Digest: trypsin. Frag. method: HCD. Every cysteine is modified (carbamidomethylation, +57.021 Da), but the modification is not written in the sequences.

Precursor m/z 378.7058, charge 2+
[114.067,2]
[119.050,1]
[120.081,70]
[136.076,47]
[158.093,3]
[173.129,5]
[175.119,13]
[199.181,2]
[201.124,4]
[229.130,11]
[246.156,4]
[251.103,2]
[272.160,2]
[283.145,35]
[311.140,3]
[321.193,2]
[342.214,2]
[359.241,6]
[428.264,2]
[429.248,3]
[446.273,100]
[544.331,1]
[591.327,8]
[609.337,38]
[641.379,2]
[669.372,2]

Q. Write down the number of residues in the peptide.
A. Residues: 6.

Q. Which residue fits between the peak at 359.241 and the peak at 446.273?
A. The interval measures 87.032 and matches serine (S), residue mass 87.032.

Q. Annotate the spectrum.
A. y1 +R at 175.119; y2 +A at 246.156; y3 +I at 359.241; y4 +S at 446.273; y5 +Y at 609.337; b2 +FY at 311.140; y1-NH3 at 158.093; y2-NH3 at 229.130; y3-NH3 at 342.214; y4-H2O at 428.264; y4-NH3 at 429.248; y5-H2O at 591.327; a2 at 283.145; internal SI-CO at 173.129; internal SI at 201.124; internal YS at 251.103; internal SIA at 272.160; Imm-F at 120.081; Imm-Y at 136.076

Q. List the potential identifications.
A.
  FYSIAR 0.99

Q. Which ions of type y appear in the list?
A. y1, y2, y3, y4 and y5.

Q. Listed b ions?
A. b2.

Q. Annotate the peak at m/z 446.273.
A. The ion at m/z 446.273 is y4, corresponding to the last 4 residues (SIAR), charge 1+.